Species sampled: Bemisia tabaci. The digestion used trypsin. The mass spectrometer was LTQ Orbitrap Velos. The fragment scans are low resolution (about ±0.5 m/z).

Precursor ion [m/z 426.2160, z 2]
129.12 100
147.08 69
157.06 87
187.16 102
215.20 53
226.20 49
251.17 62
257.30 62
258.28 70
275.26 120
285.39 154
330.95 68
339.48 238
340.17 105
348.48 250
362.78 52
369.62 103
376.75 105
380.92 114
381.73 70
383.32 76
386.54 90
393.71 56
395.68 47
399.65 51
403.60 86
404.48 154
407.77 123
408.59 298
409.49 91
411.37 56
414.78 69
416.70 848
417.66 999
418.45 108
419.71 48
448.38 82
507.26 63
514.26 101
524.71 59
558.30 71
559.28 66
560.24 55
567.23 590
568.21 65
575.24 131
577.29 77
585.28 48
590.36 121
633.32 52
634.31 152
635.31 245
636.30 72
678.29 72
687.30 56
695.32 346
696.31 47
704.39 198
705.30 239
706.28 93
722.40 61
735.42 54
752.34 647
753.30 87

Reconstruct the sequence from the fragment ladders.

Precursor m/z = 426.2160, charge = 2+, neutral mass = 850.417 Da.

Series: y; read from: C-terminus; start: water plus a proton (19.018):
y1 147.08: +128.06 = K/Q
y2 275.26: +128.18 = K/Q
y4 567.23: +291.97 = possibly E + Y (order not shown)
y5 695.32: +128.09 = K/Q
y6 752.34: +57.02 = G
The gap from the last y ion to the whole peptide (MH+) is 99.08, which corresponds to V

The b ions, taken from the N-terminus, build up from a proton (1.007):
b(n) 157.06: +156.05 = possibly R, or G + V (order not shown)
b(n) 577.29: +420.23 = a gap of unknown composition
b(n) 705.30: +128.01 = K/Q
Interval from the last b ion to the full peptide (MH+ less H2O): 128.11 = K/Q

Together the steps give VG(K/Q)[gap 291.97](K/Q)(K/Q), with each open stretch written as its mass.

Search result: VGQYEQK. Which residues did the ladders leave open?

Gap 291.97 -> YE (292.106)
The peptide's calculated mass is 850.418 Da.

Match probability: 99%
Annotation: 147.08 y1; 275.26 y2; 567.23 y4; 695.32 y5; 752.34 y6; 376.75 y6^2+; 157.06 b2; 577.29 b5; 705.30 b6; 678.29 y5-NH3; 735.42 y6-NH3; 687.30 b6-H2O; 129.12 a2 or y1-H2O; 417.66 parent-H2O^2+; 568.21 y4 isotope; 696.31 y5 isotope; 706.28 b6 isotope; 753.30 y6 isotope